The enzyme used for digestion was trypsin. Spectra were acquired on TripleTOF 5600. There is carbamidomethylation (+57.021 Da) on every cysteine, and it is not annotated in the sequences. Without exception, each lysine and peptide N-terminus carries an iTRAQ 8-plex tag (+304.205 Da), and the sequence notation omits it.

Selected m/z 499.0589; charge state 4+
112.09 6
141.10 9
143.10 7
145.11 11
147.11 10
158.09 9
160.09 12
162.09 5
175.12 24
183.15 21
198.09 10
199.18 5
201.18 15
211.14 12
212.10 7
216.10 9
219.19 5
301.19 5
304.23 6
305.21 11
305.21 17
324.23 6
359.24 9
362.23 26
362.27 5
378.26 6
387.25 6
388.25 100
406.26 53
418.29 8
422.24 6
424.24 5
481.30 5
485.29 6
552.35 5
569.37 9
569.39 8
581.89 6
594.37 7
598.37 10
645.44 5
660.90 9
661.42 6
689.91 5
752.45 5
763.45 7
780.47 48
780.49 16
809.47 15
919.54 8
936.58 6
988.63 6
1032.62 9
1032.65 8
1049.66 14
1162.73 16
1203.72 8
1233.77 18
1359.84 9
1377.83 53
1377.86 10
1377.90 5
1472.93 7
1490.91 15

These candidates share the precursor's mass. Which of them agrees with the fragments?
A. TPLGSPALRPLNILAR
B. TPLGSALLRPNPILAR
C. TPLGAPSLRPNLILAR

B
Counting the matched b and y ions gives 7 for A, 13 for B and 6 for C.

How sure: 0.99
Explained peaks:
  388.25 y10+++
  1377.83 y13
  406.26 b1
  780.47 y7
  175.12 y1
  183.15 PL-CO internal
  1233.77 y11
  305.21 whole tag
  1162.73 y10
  1490.91 y14
  809.47 b13-NH3++
  1049.66 y9
  211.14 PL internal
  198.09 GSA-H2O internal
  598.37 b9-H2O++
  359.24 y3
  1032.62 y9-NH3
  569.37 y5
  158.09 y1-NH3
  216.10 GSA internal
  660.90 y12++
  1359.84 y13-H2O
  919.54 y8-NH3
  763.45 y7-NH3
  1472.93 y14-H2O
  212.10 PN internal
  112.09 R-NH3 immonium
  422.24 PNPI internal
  378.26 a1
  936.58 y8
  485.29 b2-H2O
  752.45 b12-H2O++
  552.35 y5-NH3